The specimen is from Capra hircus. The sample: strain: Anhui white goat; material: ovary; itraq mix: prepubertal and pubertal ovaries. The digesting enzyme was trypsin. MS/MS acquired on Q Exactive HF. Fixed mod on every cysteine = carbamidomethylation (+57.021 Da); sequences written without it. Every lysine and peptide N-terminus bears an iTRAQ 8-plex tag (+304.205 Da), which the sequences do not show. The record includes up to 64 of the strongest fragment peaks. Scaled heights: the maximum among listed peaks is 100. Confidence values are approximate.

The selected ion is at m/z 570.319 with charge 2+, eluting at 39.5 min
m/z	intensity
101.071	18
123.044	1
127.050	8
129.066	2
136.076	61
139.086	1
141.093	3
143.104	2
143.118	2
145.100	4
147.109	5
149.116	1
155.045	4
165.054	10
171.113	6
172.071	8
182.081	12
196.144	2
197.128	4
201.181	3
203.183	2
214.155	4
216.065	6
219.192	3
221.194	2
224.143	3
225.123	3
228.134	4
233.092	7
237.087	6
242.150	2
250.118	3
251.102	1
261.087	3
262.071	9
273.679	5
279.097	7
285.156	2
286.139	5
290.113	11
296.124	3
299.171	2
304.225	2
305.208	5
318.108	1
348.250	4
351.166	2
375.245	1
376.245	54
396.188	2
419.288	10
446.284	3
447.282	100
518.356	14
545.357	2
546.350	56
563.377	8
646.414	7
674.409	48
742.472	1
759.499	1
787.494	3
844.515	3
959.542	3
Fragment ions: 182.081 = y(1); 296.124 = y(2); 376.245 = b(1); 447.282 = b(2); 546.350 = b(3); 674.409 = b(4); 787.494 = b(5); 844.515 = b(6); 279.097 = y(2)-NH3; 348.250 = a(1); 419.288 = a(2); 518.356 = a(3); 646.414 = a(4); 759.499 = a(5); 143.118 = internal AV-CO; 171.113 = internal AV; 172.071 = internal GN; 214.155 = internal QL-CO; 228.134 = internal VQ; 242.150 = internal QL; 285.156 = internal LGN; 299.171 = internal AVQ; 101.071 = imm(Q); 136.076 = imm(Y); 305.208 = intact tag
Top candidate: AAVQLGNY
Estimated confidence: 0.99
Mods: only the fixed ones; Elemental formula: C44[13C]7H82N13[15N]O15; Calculated monoisotopic mass: 1138.6289 Da; Intensity explained: 75%; Source protein: Decorin (DCN, A0A452F311); Protein positions: 352-359; Species: Capra hircus; Residues the ladder does not order: none